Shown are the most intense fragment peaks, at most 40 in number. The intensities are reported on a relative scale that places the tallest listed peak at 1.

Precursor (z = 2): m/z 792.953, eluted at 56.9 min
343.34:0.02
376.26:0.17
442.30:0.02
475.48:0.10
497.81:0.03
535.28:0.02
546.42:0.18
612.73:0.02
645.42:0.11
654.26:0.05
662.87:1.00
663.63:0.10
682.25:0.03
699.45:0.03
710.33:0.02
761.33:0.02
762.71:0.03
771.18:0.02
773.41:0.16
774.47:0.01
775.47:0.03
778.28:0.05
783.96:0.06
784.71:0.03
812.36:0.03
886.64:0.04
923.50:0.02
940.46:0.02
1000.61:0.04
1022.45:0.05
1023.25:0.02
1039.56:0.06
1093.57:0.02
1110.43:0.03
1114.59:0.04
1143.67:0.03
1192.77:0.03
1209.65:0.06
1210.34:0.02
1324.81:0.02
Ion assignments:
* 376.26 = y1
* 475.48 = y2
* 546.42 = y3
* 645.42 = y4
* 773.41 = y5
* 886.64 = y6
* 1000.61 = y7
* 1114.59 = y8
* 662.87 = y10++
* 699.45 = b6
* 812.36 = b7
* 940.46 = b8
* 1039.56 = b9
* 1110.43 = b10
* 1209.65 = b11
* 682.25 = b6-NH3
* 923.50 = b8-NH3
* 1022.45 = b9-NH3
* 1093.57 = b10-NH3
* 1192.77 = b11-NH3
* 783.96 = p-H2O++
* 774.47 = y5 isotope
* 1023.25 = b9-NH3 isotope
Possible identities:
* MEPLNNLQVAVK[TMT6plex]	99%
Formula: C67[13C]4H122N17[15N]O20S
Calculated mass: 1583.8908 Da
Matched intensity: 82%
Backbone bonds with an ion: 9 of 11
Precursor neutral mass: 1583.891 Da
Order not shown by the fragments: M1-E2, P3-L4

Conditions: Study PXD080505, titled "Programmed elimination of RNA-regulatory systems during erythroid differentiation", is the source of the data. Species listed for the study: Homo sapiens and Mus musculus. Recorded for this sample: material: sorted blood reticulocytes; method: TMT multiplexed, SPS-MS3 with FAIMS; fraction: BPRP fraction 04. Proteolysis: trypsin. Fragmentation technique: CID. Fragments were measured at unit resolution, so match them within 0.5 m/z.